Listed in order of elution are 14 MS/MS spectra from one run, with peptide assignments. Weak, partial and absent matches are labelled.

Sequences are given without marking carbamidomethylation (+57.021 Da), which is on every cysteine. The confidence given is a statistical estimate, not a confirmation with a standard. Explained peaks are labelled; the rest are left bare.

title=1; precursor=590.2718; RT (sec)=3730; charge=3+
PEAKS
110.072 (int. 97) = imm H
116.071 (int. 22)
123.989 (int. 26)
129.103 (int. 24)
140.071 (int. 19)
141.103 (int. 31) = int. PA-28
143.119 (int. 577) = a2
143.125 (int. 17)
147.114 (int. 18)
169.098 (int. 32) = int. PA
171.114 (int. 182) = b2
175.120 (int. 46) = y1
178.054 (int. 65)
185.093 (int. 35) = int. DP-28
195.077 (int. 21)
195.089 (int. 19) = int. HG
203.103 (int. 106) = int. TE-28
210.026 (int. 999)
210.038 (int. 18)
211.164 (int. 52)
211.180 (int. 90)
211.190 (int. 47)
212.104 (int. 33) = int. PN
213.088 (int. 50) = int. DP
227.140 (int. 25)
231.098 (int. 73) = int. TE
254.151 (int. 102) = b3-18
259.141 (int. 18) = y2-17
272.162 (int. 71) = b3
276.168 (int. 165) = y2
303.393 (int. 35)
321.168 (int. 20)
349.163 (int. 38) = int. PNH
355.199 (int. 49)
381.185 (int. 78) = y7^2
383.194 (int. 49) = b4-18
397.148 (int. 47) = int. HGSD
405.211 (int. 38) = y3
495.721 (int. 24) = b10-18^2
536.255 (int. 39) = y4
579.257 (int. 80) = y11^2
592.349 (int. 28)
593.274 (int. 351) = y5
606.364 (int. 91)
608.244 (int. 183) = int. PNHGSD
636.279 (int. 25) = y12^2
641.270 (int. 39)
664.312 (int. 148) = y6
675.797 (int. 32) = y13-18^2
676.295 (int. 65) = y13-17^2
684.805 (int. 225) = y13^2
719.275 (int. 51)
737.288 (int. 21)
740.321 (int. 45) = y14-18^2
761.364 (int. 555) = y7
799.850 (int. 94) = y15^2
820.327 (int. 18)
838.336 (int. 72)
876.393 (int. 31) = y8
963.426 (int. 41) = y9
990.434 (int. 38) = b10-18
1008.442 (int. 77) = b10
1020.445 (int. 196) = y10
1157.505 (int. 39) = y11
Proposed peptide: GLTEPNHGSDPAGMETR
Estimated confidence: 99%
Runners-up: -
Bonds covered: 15 of 16
Observed mass: 1767.794 Da

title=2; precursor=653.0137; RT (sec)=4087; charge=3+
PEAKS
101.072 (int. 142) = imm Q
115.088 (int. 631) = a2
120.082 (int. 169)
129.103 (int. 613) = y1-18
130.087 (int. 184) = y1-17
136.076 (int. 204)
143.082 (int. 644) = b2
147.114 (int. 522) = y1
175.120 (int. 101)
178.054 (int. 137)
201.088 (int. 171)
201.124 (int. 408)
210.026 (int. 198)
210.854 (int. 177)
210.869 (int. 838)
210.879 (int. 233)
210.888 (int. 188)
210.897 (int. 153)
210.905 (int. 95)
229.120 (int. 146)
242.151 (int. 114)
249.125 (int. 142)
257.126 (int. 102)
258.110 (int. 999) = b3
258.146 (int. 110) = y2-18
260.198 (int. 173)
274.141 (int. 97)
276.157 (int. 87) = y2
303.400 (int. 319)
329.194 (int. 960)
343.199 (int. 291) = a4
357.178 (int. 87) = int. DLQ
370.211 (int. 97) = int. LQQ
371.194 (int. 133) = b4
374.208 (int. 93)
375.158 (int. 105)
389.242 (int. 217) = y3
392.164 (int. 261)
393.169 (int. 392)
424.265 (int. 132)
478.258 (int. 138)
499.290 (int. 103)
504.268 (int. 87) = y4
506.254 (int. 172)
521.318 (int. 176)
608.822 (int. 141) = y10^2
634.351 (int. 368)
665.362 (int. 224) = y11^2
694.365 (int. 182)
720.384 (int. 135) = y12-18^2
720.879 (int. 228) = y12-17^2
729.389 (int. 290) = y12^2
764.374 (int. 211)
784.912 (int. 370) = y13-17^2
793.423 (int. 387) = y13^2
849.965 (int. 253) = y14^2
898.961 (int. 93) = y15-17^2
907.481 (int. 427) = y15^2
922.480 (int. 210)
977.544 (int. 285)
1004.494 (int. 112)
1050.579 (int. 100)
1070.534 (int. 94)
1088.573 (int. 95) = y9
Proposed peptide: AADLQQLQNGRKEDLEK selected as M+1
Estimated confidence: 99%
Runners-up: -
Bonds covered: 11 of 16
Observed mass: 1956.019 Da (M+1 peak)

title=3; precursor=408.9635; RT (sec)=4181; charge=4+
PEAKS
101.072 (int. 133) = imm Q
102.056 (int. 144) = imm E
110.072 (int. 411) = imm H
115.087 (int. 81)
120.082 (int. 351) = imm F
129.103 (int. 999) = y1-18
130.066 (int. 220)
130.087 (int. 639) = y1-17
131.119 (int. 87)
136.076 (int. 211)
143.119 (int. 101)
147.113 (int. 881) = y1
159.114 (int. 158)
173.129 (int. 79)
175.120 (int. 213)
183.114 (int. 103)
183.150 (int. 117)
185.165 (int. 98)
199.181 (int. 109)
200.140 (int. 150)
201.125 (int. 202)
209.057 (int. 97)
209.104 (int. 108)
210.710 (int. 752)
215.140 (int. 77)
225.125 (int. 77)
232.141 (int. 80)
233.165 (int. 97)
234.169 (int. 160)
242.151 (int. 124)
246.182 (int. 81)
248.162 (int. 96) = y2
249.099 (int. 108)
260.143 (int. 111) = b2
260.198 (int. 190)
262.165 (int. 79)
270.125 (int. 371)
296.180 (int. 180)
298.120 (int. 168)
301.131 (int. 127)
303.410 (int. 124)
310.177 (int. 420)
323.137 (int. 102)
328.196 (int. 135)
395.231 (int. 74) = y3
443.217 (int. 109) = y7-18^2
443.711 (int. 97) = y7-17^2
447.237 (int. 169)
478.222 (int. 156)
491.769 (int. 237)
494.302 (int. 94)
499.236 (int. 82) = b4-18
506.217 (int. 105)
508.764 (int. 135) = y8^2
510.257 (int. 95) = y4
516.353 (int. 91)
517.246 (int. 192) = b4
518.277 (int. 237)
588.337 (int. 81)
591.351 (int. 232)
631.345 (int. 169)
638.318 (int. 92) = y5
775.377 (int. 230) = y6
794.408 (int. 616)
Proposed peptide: KMQEVLQHQDFTK selected as M+1
Estimated confidence: 99%
Runners-up: -
Bonds covered: 9 of 12
Observed mass: 1631.825 Da (M+1 peak)

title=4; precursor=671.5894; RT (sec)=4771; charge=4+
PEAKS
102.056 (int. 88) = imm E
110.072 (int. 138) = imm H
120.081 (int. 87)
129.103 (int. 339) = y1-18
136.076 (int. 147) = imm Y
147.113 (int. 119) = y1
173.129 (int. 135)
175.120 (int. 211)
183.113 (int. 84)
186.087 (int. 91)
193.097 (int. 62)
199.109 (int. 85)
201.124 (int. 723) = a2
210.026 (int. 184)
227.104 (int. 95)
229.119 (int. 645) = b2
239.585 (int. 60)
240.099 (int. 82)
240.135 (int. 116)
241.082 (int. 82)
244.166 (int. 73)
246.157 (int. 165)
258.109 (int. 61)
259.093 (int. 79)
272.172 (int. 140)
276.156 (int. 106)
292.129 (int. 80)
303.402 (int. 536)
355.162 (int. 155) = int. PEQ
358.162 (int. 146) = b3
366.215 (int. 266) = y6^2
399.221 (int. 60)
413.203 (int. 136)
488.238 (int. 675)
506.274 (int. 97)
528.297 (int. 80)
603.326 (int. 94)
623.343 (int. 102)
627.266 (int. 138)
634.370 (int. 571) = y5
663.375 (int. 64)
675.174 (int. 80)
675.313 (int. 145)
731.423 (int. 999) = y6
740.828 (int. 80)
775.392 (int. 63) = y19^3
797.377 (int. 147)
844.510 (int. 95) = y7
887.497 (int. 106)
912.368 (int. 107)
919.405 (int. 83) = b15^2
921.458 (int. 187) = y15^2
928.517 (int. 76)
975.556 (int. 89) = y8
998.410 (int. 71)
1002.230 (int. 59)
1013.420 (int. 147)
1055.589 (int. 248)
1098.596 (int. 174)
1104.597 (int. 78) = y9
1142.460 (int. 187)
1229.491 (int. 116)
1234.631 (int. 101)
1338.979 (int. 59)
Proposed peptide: VEEPEQKPCTLHEEMLPPAYRK selected as M+2
Estimated confidence: 90%
Runners-up: -
Bonds covered: 9 of 21
Observed mass: 2682.328 Da (M+2 peak)

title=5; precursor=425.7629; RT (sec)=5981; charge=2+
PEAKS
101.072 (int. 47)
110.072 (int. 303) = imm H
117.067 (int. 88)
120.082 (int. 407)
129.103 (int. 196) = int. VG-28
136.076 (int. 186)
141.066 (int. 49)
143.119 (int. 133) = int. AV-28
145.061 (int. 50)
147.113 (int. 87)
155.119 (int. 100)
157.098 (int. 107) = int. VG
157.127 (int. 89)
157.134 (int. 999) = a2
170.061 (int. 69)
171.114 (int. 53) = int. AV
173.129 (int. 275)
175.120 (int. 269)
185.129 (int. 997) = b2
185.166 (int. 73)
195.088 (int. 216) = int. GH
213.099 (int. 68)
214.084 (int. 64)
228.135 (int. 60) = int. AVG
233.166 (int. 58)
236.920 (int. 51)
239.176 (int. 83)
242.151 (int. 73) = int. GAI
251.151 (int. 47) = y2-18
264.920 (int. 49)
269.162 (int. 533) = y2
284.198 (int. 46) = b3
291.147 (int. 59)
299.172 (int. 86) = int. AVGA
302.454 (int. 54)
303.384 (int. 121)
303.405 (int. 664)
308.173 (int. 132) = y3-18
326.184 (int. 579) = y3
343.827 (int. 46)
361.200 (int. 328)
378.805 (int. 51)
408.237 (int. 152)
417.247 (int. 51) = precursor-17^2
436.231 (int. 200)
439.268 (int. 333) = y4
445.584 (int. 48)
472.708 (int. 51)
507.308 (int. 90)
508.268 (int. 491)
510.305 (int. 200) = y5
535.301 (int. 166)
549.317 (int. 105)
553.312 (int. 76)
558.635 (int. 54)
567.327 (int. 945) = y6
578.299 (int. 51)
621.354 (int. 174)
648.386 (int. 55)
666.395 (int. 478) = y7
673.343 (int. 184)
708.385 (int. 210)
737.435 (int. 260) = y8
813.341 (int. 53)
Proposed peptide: LAVGAIGHL
Estimated confidence: 99%
Runners-up: -
Bonds covered: 7 of 8
Observed mass: 849.511 Da

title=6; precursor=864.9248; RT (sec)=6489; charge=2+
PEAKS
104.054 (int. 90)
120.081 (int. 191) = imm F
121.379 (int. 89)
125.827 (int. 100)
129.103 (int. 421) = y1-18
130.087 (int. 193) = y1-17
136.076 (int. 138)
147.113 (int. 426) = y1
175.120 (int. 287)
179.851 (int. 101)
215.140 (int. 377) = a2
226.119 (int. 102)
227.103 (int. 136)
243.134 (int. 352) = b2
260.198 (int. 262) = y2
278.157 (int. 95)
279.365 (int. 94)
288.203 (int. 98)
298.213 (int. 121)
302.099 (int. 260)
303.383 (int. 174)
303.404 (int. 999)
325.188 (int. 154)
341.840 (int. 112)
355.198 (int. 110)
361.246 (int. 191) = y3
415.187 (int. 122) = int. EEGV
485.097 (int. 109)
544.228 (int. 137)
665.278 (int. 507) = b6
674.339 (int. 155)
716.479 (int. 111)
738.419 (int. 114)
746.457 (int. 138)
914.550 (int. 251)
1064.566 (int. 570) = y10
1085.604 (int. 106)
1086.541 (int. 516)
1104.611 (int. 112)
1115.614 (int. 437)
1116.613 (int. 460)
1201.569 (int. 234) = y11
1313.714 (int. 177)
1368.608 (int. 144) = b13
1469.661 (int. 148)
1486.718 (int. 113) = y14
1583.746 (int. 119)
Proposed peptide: LEEGVDPASFTAETLK and a sodium ion in place of a proton (+21.982 Da), position not fixed by the fragments
Estimated confidence: 40%
Runners-up: another sequence or form - 60%
Observed mass: 1727.835 Da

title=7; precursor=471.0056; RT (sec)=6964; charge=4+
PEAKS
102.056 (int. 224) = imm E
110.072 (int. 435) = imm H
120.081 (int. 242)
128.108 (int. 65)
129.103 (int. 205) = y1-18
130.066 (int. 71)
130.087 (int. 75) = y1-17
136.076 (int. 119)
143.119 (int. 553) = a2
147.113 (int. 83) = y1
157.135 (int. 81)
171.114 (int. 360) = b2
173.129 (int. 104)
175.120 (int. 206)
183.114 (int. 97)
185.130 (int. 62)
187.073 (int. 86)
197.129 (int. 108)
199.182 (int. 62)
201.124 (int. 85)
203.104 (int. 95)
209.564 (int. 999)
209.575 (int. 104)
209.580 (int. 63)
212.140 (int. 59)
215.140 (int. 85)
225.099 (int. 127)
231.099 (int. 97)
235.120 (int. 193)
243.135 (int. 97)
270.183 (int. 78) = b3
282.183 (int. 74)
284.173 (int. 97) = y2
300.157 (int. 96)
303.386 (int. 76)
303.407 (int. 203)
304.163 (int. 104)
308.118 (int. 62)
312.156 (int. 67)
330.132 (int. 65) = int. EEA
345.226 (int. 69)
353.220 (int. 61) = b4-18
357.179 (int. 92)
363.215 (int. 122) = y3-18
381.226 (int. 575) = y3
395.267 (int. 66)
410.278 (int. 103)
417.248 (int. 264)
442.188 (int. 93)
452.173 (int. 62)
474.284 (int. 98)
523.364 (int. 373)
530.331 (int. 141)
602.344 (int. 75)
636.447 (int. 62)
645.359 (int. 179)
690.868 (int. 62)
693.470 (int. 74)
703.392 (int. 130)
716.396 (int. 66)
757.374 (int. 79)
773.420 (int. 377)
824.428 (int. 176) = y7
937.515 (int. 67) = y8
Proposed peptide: AVVTELEEAIAKEDPHK selected as M+2
Estimated confidence: 90%
Runners-up: -
Bonds covered: 7 of 16
Observed mass: 1879.993 Da (M+2 peak)

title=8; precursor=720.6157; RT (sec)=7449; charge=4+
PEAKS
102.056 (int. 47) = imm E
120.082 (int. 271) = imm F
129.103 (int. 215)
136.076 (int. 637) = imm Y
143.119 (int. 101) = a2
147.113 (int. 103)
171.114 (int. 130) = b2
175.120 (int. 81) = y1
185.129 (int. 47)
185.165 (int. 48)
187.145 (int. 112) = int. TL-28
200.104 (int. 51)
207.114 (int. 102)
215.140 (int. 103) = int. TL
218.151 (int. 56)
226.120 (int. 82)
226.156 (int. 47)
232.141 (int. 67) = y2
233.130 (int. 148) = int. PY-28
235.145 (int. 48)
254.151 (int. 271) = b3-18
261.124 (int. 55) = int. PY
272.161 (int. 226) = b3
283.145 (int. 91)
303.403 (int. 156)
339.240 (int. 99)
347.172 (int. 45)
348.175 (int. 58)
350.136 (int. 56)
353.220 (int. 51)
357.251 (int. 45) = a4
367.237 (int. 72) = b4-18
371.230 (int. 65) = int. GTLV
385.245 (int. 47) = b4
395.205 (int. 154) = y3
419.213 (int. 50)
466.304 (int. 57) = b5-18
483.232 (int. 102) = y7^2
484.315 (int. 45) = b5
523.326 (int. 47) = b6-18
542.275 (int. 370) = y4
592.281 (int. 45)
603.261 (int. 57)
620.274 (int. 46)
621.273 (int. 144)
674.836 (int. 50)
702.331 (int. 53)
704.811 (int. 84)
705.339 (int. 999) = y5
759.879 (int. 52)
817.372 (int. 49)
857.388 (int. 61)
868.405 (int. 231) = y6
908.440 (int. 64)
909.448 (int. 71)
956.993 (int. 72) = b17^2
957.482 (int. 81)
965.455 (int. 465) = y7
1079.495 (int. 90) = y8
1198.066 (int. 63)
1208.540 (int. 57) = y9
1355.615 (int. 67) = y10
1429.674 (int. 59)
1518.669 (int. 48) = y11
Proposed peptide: IGTLVGIDKYGNKYFENPYYFYGR selected as M+2
Estimated confidence: 80%
Runners-up: IGTLVGIDKYGN[Deamidated]KYFENPYYFYGR selected as M+1 - 15%
Observed mass: 2878.434 Da (M+2 peak)

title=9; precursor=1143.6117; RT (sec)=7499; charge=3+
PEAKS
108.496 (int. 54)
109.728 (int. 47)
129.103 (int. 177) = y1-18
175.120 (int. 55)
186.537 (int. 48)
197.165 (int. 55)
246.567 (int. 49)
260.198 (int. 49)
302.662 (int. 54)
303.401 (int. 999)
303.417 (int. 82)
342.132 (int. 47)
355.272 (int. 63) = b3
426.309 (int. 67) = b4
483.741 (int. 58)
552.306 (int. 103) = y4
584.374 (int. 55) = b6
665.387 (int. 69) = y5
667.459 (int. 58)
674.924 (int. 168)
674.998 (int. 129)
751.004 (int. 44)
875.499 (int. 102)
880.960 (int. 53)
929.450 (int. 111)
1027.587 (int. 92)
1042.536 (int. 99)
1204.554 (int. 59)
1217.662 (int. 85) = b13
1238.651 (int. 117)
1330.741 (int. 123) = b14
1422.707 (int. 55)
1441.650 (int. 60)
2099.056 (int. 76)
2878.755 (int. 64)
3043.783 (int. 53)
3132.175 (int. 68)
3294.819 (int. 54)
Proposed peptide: KLIAGTFAESGAAIPDEKLHNFSNHLIELYK selected as M+2
Estimated confidence: 25%
Runners-up: KLIAGTFAESGAAIPDEKLHN[Deamidated]FSNHLIELYK selected as M+1 - 20%; KLIAGTFAESGAAIPDEKLHNFSN[Deamidated]HLIELYK selected as M+1 - 20%; another sequence or form - 35%
Observed mass: 3427.813 Da (M+2 peak)

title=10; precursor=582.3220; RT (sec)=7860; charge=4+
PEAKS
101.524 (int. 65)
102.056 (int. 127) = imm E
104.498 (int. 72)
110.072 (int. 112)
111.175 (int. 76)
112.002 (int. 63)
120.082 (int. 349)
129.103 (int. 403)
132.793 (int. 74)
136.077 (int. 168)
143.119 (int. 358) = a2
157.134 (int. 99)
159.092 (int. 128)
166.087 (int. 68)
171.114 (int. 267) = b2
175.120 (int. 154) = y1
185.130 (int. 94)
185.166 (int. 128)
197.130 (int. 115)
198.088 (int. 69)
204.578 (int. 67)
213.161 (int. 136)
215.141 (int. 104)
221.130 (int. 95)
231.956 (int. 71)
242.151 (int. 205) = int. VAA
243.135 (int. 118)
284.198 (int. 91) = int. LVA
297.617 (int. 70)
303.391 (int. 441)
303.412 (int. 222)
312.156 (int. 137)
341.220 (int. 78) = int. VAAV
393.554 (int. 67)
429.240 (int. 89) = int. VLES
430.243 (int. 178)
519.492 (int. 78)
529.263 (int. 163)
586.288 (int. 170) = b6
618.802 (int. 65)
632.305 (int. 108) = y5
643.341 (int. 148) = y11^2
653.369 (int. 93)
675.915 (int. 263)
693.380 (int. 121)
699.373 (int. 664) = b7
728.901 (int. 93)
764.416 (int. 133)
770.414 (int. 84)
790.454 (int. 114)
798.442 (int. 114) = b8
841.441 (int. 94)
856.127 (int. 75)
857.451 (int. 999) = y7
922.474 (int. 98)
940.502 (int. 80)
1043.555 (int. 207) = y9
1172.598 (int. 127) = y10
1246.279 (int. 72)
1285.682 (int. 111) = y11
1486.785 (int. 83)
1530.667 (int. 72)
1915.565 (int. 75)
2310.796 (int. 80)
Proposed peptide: VAKGDDLVAAVLESVPKEAQER selected as M+2
Estimated confidence: 99%
Runners-up: -
Bonds covered: 10 of 21
Observed mass: 2325.259 Da (M+2 peak)

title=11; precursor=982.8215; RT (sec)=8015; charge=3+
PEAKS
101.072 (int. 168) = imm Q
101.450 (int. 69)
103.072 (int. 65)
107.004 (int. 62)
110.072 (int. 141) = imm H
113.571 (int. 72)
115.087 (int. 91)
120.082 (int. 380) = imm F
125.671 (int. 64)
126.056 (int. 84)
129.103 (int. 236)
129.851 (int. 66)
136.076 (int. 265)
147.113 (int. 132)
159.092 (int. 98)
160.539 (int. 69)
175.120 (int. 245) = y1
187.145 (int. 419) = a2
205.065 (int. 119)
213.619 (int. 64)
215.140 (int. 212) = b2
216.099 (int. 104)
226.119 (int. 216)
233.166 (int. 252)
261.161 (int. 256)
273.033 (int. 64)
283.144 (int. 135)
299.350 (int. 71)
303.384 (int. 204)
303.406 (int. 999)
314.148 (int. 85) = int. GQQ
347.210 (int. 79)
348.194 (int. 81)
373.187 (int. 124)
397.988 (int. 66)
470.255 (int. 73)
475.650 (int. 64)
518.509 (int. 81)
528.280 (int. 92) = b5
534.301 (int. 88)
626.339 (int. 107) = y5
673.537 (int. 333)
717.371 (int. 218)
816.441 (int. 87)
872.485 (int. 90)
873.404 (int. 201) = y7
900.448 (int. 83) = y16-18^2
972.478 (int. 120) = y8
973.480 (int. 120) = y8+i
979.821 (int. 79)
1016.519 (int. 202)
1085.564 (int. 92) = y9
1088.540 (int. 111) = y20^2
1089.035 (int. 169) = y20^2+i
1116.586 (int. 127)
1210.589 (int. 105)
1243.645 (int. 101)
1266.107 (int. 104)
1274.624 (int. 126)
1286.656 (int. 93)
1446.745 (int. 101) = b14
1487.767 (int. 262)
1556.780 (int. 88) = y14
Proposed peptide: TIGQQLELSASNFGDVEAIVSCHEGKR selected as M+1
Estimated confidence: 55%
Runners-up: TIGQQLELSASN[Deamidated]FGDVEAIVSCHEGKR - 30%
Observed mass: 2945.443 Da (M+1 peak)

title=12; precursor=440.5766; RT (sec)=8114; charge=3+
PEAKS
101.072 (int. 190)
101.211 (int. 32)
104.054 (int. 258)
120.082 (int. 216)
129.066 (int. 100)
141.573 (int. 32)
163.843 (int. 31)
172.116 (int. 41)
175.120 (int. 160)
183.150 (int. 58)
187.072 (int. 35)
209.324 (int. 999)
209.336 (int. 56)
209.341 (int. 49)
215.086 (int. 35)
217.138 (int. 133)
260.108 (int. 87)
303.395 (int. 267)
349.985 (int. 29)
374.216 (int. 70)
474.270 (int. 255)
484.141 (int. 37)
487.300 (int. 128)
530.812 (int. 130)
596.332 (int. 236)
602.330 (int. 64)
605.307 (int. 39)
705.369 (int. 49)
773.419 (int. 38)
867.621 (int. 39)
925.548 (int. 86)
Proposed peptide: none found
Observed mass: 1318.708 Da

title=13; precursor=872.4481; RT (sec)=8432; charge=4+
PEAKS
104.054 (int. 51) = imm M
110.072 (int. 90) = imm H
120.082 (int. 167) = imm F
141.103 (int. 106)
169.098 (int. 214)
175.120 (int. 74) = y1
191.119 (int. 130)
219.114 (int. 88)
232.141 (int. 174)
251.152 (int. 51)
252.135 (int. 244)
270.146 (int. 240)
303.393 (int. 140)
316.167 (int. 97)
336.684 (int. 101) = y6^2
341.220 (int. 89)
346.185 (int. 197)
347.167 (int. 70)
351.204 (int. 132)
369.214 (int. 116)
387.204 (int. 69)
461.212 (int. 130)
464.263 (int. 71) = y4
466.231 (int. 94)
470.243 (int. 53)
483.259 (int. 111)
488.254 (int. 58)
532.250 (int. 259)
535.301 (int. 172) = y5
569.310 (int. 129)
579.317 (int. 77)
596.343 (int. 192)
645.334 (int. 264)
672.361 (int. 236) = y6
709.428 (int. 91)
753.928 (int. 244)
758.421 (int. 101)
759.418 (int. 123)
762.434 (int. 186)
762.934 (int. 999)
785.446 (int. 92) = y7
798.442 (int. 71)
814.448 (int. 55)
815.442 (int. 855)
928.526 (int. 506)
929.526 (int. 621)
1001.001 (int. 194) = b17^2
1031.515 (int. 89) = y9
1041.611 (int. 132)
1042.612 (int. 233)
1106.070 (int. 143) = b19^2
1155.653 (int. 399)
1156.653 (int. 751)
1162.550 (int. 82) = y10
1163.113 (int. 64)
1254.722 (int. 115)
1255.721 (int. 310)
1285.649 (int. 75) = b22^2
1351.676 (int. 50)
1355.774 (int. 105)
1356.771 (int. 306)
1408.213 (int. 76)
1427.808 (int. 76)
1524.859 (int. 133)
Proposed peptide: RAVNFELETLGMRPEQEPILMDMIHAAAFR selected as M+1
Estimated confidence: 90%
Runners-up: -
Bonds covered: 10 of 29
Observed mass: 3485.763 Da (M+1 peak)

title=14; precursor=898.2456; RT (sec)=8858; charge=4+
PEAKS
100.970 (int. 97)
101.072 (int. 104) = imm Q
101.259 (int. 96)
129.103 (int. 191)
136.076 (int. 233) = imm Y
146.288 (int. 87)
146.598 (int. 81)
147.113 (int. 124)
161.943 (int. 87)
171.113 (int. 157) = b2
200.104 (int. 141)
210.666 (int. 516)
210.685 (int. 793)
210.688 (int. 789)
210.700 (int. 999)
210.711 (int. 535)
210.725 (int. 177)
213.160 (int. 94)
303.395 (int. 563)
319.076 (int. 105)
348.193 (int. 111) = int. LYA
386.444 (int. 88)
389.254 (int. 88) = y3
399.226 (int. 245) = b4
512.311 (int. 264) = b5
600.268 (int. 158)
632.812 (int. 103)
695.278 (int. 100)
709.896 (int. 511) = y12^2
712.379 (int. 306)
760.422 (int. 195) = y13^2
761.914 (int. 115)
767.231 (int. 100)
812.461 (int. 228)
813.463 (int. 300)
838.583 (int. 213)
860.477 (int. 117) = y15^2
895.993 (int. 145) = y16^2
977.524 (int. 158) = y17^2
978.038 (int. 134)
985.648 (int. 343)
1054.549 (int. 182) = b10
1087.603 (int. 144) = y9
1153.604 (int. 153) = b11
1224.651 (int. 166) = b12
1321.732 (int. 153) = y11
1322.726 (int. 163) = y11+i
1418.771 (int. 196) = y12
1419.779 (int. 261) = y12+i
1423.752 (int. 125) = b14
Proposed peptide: LGEVILQADDVAQAVLYALSTPPHTQVEQITLR selected as M+1
Estimated confidence: 90%
Runners-up: -
Bonds covered: 15 of 32
Observed mass: 3588.953 Da (M+1 peak)

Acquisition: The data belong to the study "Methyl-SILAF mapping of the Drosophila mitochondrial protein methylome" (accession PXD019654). The biological source of the sample is Drosophila melanogaster. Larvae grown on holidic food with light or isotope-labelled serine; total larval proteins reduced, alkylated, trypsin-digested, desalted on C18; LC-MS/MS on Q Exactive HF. Cleaved with trypsin. Ion dissociation was performed by HCD.